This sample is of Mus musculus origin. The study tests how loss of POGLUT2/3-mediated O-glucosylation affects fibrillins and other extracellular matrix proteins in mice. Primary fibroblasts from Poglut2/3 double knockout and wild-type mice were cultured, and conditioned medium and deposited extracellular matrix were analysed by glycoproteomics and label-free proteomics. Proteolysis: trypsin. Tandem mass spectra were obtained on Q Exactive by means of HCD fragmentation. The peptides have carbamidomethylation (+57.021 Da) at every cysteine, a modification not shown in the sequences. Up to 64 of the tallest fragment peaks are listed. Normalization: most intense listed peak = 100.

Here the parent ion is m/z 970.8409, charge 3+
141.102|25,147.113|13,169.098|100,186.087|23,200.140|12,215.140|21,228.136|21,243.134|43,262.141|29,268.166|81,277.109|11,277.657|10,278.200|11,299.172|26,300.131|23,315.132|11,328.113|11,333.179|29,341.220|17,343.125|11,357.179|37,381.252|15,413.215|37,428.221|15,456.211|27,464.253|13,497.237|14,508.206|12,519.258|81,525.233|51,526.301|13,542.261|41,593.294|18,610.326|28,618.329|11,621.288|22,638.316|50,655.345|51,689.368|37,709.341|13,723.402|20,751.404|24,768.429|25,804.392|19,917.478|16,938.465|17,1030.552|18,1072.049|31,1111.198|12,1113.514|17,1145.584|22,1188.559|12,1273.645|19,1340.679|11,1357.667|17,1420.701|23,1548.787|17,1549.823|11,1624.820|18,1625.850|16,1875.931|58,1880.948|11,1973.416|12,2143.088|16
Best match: IENANLIPAVPDDKFQDLLDAVWADK
Posterior probability: 99%
Calculated mass: 2909.4811 Da | Intensity explained: 79% | Backbone bonds with an ion: 19 of 25 | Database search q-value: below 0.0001 | From protein: Thrombospondin-1 (Thbs1, P35441) | Protein's organism: Mus musculus | Neutral mass: 2909.501 Da
Identified fragments: 141.102 is int. PA-CO; 147.113 is y1; 169.098 is int. PA; 186.087 is int. NA; 200.140 is int. NL-CO; 215.140 is a2; 228.136 is int. NL; 243.134 is b2; 262.141 is y2; 268.166 is int. PAV; 299.172 is int. ANL; 300.131 is int. NAN; 315.132 is int. ENA; 328.113 is int. PDD; 333.179 is y3; 341.220 is int. NLI; 357.179 is b3; 381.252 is int. IPAV; 413.215 is int. NANL; 428.221 is b4; 456.211 is int. PDDK; 519.258 is y4; 525.233 is b5-NH3; 542.261 is b5; 618.329 is y5; 638.316 is b6-NH3; 655.345 is b6; 689.368 is y6; 751.404 is b7-NH3; 768.429 is b7; 804.392 is y7; 917.478 is y8; 938.465 is y16^2; 1030.552 is y9; 1072.049 is y19^2; 1145.584 is y10; 1273.645 is y11; 1420.701 is y12; 1875.931 is y16; 1880.948 is b17; 2143.088 is y19